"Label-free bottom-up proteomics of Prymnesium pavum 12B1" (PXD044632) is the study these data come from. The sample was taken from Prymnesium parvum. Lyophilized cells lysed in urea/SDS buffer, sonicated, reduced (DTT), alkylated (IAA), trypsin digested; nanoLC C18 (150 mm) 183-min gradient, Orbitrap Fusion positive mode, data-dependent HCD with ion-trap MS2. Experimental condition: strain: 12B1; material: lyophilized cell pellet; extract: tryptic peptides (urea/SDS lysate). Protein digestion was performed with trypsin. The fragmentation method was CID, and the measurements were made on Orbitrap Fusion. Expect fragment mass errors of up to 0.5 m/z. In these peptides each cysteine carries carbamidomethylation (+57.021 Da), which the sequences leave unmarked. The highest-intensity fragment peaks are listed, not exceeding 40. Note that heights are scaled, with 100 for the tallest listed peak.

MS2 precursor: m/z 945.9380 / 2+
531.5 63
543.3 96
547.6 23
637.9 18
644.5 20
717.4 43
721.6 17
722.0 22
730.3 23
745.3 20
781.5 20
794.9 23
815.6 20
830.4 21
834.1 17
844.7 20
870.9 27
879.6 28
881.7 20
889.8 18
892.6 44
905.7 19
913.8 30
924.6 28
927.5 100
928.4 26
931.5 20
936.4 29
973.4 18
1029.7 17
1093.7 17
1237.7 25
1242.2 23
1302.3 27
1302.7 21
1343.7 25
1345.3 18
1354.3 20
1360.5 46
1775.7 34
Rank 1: SM[Oxidation]QQQQQDASVIPAGMR [60%]
Identified fragments: {"y5": 531.5, "y6": 644.5, "b6-NH3": 730.3, "y8": 830.4, "b8-NH3": 973.4, "b12-NH3": 1343.7, "b12": 1360.5}